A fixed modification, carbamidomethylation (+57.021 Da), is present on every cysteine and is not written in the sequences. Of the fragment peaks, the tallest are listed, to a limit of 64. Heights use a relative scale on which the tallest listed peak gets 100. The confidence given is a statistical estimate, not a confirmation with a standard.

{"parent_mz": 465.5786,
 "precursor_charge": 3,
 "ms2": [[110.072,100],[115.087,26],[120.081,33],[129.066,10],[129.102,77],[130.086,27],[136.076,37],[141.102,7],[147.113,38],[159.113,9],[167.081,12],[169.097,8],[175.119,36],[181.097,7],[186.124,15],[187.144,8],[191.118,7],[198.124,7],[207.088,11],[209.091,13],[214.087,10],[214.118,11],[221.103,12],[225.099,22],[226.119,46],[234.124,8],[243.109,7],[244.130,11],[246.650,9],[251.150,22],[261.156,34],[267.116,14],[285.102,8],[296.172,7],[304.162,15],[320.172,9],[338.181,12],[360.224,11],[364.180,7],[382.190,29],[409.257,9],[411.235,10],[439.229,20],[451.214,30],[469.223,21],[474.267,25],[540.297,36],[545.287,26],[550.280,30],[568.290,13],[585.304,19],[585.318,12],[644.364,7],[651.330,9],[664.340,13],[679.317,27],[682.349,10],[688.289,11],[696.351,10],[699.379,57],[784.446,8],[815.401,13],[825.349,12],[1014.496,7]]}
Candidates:
#1 MLHSVQPQNVNK (prob. 0.99)
Modifications: none; Elemental formula: C59H99N19O18S; Calculated monoisotopic mass: 1393.7136 Da; Error: +0.3 ppm; Intensity explained: 65%; Cleavages seen: 8 of 11; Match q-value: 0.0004; Residues whose order the peaks leave open: M1-H3, P7-Q8
Assigned peaks: [(110.072, "imm. H"), (129.102, "y1-H2O"), (130.086, "y1-NH3"), (147.113, "y1"), (186.124, "internal NV-CO"), (198.124, "internal QP-CO"), (207.088, "internal HS-H2O"), (214.118, "internal NV"), (225.099, "internal HS"), (226.119, "internal QP"), (243.109, "internal QN"), (244.130, "y2-NH3"), (251.150, "internal LH"), (261.156, "y2"), (320.172, "internal LHS-H2O"), (338.181, "internal LHS"), (360.224, "y3"), (364.180, "b3-H2O"), (382.190, "b3"), (439.229, "internal PQNV"), (451.214, "b4-H2O"), (469.223, "b4"), (474.267, "y4"), (540.297, "a5"), (550.280, "b5-H2O"), (568.290, "b5"), (585.304, "y5-NH3"), (679.317, "b6-NH3"), (682.349, "y6-NH3"), (696.351, "b6"), (699.379, "y6")]

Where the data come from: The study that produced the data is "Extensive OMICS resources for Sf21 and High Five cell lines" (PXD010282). The study's record names Spodoptera frugiperda and Trichoplusia ni. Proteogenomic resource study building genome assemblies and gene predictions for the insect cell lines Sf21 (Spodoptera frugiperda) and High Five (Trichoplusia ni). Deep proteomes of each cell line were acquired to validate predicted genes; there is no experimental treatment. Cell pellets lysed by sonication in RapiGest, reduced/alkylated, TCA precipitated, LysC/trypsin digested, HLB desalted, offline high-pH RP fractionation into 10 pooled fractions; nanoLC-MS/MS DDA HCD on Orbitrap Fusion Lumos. Recorded for this sample: strain: Sf21; material: cells; extract: tryptic peptides, high pH reversed-phase prefractionated; method: MaxQuant Andromeda peak list, HCD FTMS. The digest was prepared with trypsin. The peak lists were processed by MaxQuant, which moves fragments of known charge to their 1+ m/z.